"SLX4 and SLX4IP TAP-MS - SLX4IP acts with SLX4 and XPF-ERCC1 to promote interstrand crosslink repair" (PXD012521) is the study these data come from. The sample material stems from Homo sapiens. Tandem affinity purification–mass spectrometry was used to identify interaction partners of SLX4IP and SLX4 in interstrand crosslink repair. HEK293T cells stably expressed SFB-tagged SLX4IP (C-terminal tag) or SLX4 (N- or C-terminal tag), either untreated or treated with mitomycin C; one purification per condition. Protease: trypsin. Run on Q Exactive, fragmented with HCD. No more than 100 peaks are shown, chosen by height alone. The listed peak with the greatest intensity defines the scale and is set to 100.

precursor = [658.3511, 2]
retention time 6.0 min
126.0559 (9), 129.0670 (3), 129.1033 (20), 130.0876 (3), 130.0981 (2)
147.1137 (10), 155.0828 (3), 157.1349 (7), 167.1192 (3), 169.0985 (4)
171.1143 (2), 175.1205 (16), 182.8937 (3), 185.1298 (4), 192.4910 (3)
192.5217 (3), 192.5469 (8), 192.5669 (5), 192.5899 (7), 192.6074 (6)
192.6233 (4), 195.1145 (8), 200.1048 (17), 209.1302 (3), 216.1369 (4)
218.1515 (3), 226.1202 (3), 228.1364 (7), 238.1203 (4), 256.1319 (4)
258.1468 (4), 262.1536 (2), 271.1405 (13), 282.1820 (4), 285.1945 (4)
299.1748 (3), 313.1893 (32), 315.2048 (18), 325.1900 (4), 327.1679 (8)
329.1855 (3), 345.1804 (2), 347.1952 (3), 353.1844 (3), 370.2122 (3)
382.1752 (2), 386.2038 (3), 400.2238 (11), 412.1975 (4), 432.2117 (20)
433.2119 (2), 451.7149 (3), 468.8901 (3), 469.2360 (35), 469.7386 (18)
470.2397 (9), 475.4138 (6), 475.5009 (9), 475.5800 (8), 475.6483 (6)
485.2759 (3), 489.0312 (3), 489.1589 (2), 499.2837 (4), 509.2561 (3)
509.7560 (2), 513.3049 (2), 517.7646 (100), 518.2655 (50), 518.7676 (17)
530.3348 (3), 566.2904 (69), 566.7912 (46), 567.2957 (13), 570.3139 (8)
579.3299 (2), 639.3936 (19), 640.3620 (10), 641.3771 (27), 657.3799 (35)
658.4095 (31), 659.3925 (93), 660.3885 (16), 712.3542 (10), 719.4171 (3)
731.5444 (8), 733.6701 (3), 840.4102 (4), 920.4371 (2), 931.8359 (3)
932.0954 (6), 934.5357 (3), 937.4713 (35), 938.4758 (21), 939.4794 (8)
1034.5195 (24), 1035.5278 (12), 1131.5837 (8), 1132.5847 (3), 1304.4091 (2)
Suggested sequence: ALPPPQGQHSGAR
Conf.: secure, 99%
Runners-up: none
PTMs: none
Elemental formula: C56H90N20O17
Calculated monoisotopic mass: 1314.6793 Da
Cleavages seen: 6 of 12
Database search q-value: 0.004
Protein: Structure-specific endonuclease subunit SLX4 (SLX4, Q8IY92)
Location: 927-939
Organism: Homo sapiens
Observed mass: 1314.688 Da
Peptide ends: one end was not made by the enzyme
Explained peaks: y_1 (175.1205), y_7 (712.3542), y_8 (840.4102), y_9 (937.4713), y_9 2+ (469.2360), y_10 (1034.5195), y_10 2+ (517.7646), y_11 (1131.5837), y_11 2+ (566.2904), b_2 (185.1298), b_3 (282.1820), y_5-H2O (509.2561), y_8-NH3 2+ (412.1975), y_9-NH3 (920.4371), b_2-H2O (167.1192), a_2 (157.1349), int(GA) (129.0670), int(PP) (195.1145), int(PQ) (226.1202), y_9 2+ isotope (469.7386), y_9 2+ 2nd isotope (470.2397), y_10 2+ isotope (518.2655), y_10 2+ 2nd isotope (518.7676), y_11 2+ isotope (566.7912), y_11 2+ 2nd isotope (567.2957), y_9 isotope (938.4758), y_9 2nd isotope (939.4794), y_10 isotope (1035.5278), y_11 isotope (1132.5847)